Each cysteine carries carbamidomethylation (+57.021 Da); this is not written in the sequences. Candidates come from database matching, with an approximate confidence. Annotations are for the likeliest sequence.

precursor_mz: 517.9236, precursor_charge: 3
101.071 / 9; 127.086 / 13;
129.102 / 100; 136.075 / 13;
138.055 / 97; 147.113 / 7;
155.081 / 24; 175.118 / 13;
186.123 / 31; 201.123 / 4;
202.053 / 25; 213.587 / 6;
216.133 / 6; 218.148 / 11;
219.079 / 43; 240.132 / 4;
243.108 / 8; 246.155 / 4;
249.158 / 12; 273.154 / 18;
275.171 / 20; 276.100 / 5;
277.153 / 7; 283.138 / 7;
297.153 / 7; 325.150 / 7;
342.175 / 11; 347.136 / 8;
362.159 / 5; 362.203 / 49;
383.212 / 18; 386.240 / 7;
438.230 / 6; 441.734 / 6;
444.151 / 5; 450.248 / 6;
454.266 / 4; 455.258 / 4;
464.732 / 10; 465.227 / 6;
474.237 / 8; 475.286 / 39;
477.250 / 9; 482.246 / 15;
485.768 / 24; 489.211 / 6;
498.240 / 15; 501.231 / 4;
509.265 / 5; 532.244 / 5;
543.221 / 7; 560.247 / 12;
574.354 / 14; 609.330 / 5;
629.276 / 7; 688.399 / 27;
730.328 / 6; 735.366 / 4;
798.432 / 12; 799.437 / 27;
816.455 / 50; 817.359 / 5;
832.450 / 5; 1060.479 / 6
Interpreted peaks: y1+ at 175.118, y2+ at 246.155, y3+ at 383.212, y4+ at 498.240, y5+ at 629.276, y6+ at 730.328, y7+ at 817.359, y10+ at 1060.479, b2+ at 216.133, b5-H2O++ at 273.154, Imm-Y at 136.075
Putative peptide: SKYLATASTMDHAR
Probability: 0.90
Mods: none; Precursor error: -1.4 ppm; Matched intensity: 12%; Backbone bonds with an ion: 9 of 13; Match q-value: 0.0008; Species: Mus musculus; Precursor neutral mass: 1550.749 Da; Order not fixed by the main ion series: S1-K2, Y3-L4, A5-A7
Another precursor seems to contribute: AM[+15.9949]QNVLSGKA/2 at m/z 517.77, with y2+ at 218.148, b2+ at 219.079, y3+ at 275.171, b3+ at 347.136, y4+ at 362.203, y5+ at 475.286, b5+ at 560.247, y6+ at 574.354, y7+ at 688.399, y8+ at 816.455

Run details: Organism of origin: Mus musculus. The sample: genotype: wild type; material: forebrain; extract: integral membrane fraction (carbonate-extracted); time: adult. The enzyme used for digestion was trypsin.